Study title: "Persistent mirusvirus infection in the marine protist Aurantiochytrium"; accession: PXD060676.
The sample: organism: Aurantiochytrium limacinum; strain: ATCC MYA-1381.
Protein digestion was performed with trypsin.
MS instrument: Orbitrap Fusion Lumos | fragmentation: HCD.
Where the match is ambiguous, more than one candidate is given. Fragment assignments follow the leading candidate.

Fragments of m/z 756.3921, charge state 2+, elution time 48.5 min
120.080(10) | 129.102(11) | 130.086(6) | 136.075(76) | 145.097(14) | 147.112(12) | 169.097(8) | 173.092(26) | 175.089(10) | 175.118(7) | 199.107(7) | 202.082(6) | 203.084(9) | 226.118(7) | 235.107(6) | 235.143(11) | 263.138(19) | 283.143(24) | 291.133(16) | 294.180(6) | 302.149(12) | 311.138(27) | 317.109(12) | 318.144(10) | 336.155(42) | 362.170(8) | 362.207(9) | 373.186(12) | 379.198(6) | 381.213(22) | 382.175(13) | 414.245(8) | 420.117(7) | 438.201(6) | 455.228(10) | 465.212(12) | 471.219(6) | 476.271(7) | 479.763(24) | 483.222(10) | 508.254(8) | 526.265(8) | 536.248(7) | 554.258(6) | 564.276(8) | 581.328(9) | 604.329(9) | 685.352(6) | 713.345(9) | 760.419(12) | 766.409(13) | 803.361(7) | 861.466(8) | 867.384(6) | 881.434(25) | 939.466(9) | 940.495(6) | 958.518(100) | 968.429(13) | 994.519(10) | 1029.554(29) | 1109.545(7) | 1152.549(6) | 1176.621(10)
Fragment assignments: 147.112 is y1+, 476.271 is y4+, 604.329 is y5+, 760.419 is y7+, 861.466 is y8+, 958.518 is y9+, 479.763 is y9++, 1029.554 is y10+, 1176.621 is y11+, 173.092 is b2+, 336.155 is b3+, 483.222 is b4+, 554.258 is b5+, 129.102 is y1-H2O+, 130.086 is y1-NH3+, 318.144 is b3-H2O+, 465.212 is b4-H2O+, 536.248 is b5-H2O+, 145.097 is a2+, 455.228 is a4+, 526.265 is a5+, 169.097 is int. AP, 199.107 is int. PT, 235.107 is int. AY, 283.143 is int. YF-CO, 311.138 is int. YF, 382.175 is int. AYF, 120.080 is imm F, 136.075 is imm Y
Proposed peptides:
1) TAYFAPTGVQTEVK - 99%
Chemical formula: C69H106N16O22
Share of listed intensity explained: 62%
Bond coverage: 9 of 13
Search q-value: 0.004